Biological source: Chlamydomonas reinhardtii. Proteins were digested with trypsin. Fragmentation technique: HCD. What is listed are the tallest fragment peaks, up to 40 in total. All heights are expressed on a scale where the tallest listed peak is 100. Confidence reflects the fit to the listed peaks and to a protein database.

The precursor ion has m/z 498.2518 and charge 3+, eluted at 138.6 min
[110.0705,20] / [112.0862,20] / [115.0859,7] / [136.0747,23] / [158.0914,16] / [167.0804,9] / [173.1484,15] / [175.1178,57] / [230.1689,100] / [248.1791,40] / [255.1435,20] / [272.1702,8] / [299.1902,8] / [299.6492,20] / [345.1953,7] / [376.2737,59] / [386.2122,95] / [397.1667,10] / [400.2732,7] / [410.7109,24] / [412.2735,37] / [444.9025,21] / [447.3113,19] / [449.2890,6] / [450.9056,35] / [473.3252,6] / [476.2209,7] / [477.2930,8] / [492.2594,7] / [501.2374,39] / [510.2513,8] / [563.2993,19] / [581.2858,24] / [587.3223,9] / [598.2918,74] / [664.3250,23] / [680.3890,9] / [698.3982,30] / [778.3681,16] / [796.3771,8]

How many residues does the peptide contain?
It contains 12 residues.

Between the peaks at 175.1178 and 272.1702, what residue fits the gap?
Peak-to-peak difference 97.0524; matches proline (P), residue mass 97.0528.

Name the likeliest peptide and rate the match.
1. (tmt)-S(ph)LATNVPDGGPR: confident, 99%

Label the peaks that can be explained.
immonium R-NH3 (112.0862), y1-NH3 (158.0914), y1 (175.1178), cleaved tag (230.1689), y2-NH3 (255.1435), y2 (272.1702), y6++ (299.6492), y4 (386.2122), b1 (397.1667), b2-H3PO4 (412.2735), y5 (501.2374), b2 (510.2513), b3 (581.2858), y6 (598.2918), b4-H2O (664.3250), b5-H3PO4 (698.3982), b5-H2O (778.3681), b5 (796.3771)